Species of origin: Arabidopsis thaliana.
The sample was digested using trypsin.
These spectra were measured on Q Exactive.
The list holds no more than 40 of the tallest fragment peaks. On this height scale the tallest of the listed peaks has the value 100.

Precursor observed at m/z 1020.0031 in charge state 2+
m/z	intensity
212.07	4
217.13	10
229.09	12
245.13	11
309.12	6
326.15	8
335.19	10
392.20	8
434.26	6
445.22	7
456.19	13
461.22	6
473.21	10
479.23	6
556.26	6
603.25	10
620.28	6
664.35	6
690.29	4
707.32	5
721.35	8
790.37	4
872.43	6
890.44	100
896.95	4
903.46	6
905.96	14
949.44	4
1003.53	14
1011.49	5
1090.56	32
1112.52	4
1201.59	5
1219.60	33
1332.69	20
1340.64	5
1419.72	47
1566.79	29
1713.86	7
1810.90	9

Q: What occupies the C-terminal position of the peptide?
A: It is lysine (K).

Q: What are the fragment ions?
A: 212.07 b_2-NH3+, 217.13 internal PF-CO, 229.09 b_2+, 245.13 internal PF, 309.12 b_3-NH3+, 326.15 b_3+, 335.19 y_3+, 392.20 internal PFF, 434.26 y_4+, 445.22 a_4+, 456.19 b_4-NH3+, 473.21 b_4+, 479.23 internal PFFS, 556.26 internal PETEV, 603.25 b_5-NH3+, 620.28 b_5+, 664.35 y_6+, 690.29 b_6-NH3+, 707.32 b_6+, 721.35 internal PFFSLE, 872.43 y_8-H2O+, 890.44 y_8+, 896.95 y_16-H2O++, 905.96 y_16++, 949.44 b_8+, 1003.53 y_9+, 1011.49 precursor-NH3++, 1090.56 y_10+, 1201.59 y_11-H2O+, 1219.60 y_11+, 1332.69 y_12+, 1419.72 y_13+, 1566.79 y_14+, 1713.86 y_15+, 1810.90 y_16+

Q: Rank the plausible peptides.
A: NNPFFSLESIPETEVSTK - confident

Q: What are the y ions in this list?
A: y3, y4, y6, y8, y9, y10, y11, y12, y13, y14, y15 and y16.